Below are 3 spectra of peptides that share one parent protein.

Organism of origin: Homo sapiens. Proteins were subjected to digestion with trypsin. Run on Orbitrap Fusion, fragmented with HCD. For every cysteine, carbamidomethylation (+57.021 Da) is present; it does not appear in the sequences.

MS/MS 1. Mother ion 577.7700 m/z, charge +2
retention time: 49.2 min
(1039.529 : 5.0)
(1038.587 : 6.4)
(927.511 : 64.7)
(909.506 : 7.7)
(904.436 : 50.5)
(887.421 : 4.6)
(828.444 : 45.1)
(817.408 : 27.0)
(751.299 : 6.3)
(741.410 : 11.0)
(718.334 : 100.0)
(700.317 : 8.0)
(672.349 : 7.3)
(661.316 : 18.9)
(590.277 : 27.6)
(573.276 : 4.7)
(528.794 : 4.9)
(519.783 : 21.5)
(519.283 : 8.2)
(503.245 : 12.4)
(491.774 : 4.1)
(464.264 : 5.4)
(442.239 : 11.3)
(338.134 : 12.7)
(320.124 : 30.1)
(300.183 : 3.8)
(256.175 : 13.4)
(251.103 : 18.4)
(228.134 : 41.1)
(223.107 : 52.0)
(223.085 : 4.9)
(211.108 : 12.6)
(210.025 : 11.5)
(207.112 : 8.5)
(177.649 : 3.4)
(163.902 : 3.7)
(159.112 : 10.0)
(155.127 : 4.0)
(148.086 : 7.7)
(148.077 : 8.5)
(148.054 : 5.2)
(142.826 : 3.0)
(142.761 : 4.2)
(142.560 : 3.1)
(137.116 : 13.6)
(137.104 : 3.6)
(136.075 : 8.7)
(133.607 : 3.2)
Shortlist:
1. SYSVGASGSSSR(+10) (99%)
Ion assignments: 136.075 imm. Y, 223.107 a2, 228.134 VGA internal, 251.103 b2, 320.124 b3-H2O, 338.134 b3, 503.245 y5, 590.277 y6, 661.316 y7, 718.334 y8, 817.408 y9, 904.436 y10

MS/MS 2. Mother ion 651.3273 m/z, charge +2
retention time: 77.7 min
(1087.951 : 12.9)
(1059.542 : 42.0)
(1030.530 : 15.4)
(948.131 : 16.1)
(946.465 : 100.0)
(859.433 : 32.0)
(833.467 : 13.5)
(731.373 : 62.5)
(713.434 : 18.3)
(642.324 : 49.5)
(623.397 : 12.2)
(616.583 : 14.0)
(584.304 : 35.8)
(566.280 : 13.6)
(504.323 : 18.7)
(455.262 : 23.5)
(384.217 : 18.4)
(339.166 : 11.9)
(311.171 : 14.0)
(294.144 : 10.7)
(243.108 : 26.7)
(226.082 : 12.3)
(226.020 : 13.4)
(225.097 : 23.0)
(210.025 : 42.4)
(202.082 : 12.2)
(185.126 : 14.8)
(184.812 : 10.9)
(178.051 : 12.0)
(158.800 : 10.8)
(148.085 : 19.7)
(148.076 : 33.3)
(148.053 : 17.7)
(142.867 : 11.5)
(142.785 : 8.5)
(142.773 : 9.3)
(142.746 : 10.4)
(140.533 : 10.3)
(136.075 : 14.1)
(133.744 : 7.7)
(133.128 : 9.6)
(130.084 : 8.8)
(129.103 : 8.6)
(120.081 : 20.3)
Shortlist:
1. QNLSQFEAQAR(+10) (99%)
Ion assignments: 120.081 imm. F, 185.126 y1, 225.097 b2-H2O, 226.082 b2-NH3, 243.108 b2, 339.166 b3-NH3, 384.217 y3, 455.262 y4, 584.304 y5, 642.324 precursor-H2O++, 731.373 y6, 859.433 y7, 946.465 y8, 1059.542 y9

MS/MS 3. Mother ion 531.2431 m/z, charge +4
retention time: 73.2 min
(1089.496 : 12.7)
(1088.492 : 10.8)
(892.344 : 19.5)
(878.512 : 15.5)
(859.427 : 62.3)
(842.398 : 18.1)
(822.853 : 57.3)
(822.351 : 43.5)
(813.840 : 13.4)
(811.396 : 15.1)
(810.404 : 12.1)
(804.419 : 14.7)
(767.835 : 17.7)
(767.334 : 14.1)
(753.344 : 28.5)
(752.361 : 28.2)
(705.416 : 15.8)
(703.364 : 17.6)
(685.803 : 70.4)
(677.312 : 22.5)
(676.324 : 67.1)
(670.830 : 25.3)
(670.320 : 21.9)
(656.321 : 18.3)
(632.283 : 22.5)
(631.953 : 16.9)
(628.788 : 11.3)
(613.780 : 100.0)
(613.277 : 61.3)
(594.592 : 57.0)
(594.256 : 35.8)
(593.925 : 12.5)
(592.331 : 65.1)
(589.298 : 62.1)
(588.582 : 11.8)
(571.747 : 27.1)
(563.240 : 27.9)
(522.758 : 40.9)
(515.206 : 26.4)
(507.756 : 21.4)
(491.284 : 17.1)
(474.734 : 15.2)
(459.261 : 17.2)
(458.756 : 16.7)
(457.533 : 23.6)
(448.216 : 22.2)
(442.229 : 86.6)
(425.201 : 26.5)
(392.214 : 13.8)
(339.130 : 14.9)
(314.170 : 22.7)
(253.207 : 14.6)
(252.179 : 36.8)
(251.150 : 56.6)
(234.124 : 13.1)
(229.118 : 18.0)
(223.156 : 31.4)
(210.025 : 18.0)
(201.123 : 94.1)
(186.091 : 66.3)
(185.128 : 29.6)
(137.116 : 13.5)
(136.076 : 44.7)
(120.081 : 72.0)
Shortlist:
1. DLLHNEDR(+10)HDDYFQER(+10) (99%)
Ion assignments: 120.081 imm. F, 136.076 imm. Y, 185.128 y1, 201.123 a2, 229.118 b2, 314.170 y2, 425.201 y3-NH3, 442.229 y3, 457.533 b11+++, 589.298 y4, 594.256 y13+++, 594.592 y13+++ M+1, 631.953 y14+++, 632.283 y14+++ M+1, 685.803 b11++, 752.361 y5, 767.334 b12++, 767.835 b12++ M+1, 813.840 y12-NH3++, 822.351 y12++, 822.853 y12++ M+1

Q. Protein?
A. Cleavage and polyadenylation specificity factor subunit 7 (CPSF7, Q8N684).

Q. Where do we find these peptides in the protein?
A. QNLSQFEAQAR (163-173), SYSVGASGSSSR (407-418), DLLHNEDRHDDYFQER (440-455).

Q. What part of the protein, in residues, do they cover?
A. Out of 471 residues, 39; that is 8%.